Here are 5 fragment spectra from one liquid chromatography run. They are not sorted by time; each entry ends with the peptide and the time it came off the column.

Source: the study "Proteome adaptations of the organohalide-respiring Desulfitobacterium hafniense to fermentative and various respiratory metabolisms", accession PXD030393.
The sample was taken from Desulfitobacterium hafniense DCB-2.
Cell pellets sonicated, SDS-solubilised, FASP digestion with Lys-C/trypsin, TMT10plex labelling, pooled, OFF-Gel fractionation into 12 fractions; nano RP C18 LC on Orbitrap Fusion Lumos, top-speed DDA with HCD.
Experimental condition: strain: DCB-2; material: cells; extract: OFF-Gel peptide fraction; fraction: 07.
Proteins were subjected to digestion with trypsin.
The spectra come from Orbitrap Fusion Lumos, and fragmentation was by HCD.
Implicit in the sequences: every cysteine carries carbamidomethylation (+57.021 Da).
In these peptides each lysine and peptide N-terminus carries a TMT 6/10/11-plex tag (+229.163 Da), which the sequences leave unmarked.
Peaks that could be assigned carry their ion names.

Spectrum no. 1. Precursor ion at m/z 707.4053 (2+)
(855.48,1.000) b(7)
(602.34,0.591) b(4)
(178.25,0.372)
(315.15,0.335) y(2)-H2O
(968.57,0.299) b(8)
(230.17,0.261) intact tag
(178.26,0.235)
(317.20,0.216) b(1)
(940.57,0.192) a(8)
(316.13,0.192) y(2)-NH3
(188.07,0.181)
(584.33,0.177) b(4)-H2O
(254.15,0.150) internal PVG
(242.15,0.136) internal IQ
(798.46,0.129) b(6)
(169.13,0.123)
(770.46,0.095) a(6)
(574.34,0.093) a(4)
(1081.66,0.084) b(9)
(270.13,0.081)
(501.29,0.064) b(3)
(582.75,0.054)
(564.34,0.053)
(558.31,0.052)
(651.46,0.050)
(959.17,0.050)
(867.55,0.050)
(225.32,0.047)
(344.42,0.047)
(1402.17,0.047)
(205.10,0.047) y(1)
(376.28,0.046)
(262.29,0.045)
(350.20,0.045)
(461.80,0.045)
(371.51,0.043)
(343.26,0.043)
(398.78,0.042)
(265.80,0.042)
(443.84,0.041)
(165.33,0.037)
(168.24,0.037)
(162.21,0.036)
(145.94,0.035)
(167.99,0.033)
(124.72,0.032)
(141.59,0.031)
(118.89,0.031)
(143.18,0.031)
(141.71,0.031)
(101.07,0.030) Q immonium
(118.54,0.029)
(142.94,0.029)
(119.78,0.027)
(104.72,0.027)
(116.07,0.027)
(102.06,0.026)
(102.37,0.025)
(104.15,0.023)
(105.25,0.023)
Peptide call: SPSTPVGIIQW
Reliability: firm, 99%
Could also be: none found
tR = 113.7 min

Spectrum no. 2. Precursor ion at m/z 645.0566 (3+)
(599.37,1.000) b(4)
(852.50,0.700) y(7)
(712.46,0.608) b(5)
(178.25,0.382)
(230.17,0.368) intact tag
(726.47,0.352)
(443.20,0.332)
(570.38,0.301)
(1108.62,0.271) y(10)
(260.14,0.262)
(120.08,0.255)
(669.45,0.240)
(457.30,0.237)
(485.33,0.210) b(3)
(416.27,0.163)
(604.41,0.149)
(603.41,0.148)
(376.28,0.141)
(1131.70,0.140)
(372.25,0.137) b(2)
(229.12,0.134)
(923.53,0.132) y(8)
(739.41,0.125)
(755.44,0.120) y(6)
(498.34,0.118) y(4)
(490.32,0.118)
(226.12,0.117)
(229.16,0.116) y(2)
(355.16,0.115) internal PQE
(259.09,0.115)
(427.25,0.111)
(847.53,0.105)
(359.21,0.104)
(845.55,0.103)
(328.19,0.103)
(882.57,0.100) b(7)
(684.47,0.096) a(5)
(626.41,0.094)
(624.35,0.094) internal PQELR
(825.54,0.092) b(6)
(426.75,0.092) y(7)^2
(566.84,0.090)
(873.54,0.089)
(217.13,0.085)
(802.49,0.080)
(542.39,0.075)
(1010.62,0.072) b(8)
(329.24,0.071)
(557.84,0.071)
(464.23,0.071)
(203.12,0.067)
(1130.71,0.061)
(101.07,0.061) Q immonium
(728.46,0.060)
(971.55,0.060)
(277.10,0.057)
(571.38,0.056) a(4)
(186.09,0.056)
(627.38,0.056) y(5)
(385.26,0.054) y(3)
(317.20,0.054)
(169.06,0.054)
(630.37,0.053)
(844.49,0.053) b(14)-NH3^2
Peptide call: AALNLLGQAPQELRPL
Reliability: firm, 99%
Could also be: none found
tR = 112.6 min

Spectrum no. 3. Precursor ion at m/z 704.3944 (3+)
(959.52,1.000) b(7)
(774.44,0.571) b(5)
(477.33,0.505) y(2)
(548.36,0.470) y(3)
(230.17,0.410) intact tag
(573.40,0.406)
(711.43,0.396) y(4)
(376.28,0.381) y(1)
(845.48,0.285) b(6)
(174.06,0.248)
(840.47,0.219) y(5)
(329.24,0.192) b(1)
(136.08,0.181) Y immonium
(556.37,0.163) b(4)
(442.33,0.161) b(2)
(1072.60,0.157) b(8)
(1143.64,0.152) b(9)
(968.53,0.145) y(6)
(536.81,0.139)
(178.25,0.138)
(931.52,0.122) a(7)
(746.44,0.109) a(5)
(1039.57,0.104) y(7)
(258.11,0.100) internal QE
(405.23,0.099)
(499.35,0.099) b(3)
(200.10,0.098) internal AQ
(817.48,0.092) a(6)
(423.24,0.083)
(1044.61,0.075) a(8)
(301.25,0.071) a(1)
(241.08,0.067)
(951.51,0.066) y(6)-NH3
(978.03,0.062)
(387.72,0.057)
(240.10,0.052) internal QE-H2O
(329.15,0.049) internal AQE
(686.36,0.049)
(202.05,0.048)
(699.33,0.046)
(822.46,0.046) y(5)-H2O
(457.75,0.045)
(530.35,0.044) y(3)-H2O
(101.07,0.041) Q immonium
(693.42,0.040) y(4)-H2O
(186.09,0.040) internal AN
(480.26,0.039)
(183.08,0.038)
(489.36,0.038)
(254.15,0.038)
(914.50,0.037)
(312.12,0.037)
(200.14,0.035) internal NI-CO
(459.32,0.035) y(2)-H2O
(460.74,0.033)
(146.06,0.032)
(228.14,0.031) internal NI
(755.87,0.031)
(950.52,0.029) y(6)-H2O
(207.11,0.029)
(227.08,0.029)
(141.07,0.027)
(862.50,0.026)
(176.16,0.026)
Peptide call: VLGGW(+31.99)ANIAQEYATK
Reliability: good, 90%
Could also be: none found
tR = 103.4 min

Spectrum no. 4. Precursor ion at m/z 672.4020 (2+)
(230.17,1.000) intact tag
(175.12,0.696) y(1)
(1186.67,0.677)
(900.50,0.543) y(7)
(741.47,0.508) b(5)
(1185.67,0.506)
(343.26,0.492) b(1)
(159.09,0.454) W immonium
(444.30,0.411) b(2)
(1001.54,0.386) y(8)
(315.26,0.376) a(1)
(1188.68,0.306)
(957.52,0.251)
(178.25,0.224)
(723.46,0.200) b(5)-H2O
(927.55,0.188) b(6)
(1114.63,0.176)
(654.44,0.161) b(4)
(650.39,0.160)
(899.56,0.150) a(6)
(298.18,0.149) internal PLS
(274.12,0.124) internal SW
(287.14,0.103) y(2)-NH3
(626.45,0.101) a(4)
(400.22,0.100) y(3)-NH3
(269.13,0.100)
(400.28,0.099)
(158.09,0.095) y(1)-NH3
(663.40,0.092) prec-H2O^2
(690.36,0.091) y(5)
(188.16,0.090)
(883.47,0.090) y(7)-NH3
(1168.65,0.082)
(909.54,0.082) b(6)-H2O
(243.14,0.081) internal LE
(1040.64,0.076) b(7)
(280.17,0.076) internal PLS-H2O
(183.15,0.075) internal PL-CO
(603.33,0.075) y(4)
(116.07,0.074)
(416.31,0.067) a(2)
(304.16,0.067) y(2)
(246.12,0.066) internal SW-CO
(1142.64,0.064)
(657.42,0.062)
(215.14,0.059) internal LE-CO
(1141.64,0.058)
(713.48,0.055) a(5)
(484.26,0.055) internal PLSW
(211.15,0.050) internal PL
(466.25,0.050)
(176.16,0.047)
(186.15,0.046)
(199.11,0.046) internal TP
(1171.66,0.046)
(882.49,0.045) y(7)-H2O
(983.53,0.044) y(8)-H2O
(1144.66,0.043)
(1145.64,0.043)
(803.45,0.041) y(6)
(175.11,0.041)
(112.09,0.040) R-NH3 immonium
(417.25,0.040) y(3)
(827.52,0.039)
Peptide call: ITPLSWLER
Reliability: firm, 99%
Could also be: none found
tR = 112.3 min

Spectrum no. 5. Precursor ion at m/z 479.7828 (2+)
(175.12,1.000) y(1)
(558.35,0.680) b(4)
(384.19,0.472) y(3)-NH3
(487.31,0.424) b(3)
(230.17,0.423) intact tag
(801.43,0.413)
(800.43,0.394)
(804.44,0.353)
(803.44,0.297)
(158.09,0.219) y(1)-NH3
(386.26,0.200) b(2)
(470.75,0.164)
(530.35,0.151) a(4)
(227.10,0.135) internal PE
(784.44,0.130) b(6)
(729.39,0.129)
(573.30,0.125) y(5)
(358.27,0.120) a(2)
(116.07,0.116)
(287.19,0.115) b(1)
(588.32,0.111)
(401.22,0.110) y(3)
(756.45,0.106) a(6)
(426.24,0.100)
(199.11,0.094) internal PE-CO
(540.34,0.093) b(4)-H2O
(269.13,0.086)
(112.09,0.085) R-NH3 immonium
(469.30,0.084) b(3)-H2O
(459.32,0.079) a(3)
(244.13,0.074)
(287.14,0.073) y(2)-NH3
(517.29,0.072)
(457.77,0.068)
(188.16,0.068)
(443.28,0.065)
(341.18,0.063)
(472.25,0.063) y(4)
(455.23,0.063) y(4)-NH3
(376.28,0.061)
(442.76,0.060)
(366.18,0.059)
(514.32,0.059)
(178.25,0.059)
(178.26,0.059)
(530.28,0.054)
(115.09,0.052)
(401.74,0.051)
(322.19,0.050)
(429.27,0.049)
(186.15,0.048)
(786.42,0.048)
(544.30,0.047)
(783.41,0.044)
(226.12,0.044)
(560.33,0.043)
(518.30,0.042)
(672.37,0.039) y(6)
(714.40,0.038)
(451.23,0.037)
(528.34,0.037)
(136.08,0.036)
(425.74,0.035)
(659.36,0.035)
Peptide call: GVTAPER
Reliability: good, 95%
Could also be: none found
tR = 48.3 min